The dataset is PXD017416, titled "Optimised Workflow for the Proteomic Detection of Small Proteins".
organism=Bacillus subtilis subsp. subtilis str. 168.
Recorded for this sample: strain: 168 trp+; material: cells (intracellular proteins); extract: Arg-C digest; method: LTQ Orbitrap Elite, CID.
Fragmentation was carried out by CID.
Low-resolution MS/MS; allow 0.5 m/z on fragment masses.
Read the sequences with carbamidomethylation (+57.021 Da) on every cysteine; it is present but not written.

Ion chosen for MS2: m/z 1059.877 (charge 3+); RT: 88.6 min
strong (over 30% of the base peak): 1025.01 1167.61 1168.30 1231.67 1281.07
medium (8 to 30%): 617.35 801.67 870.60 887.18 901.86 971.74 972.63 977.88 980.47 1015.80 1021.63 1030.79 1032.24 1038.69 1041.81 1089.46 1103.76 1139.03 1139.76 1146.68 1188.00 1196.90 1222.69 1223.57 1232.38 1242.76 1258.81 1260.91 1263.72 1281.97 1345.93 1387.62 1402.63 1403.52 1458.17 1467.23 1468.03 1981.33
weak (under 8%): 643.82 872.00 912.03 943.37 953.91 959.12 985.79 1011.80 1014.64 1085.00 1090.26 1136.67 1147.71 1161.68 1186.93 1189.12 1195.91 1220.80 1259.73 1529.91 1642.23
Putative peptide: MIENEVQGVEYIAVN[+0.9840]TDAQALNLSKAEVK (35%) / MIENEVQGVEYIAVNTDAQ[+0.9840]ALNLSKAEVK (30%) / MIENEVQGVEYIAVNTDAQALN[+0.9840]LSKAEVK (15%)
Annotated peaks, assuming the first: {"887.18": "y17^2", "943.37": "y18^2 +I", "1025.01": "y19^2 +Y", "1139.03": "y21^2 +VE", "1167.61": "y22^2 +G", "1231.67": "y23^2 +Q", "1281.07": "y24^2 +V", "1345.93": "y25^2 +E", "617.35": "b5", "953.91": "b17^2", "870.60": "y8-18", "1222.69": "y23-18^2", "1387.62": "b12-18", "980.47": "b18-18^2", "1136.67": "b21-18^2", "1089.46": "y20^2 or b20^2", "1402.63": "y26^2 or b26^2"}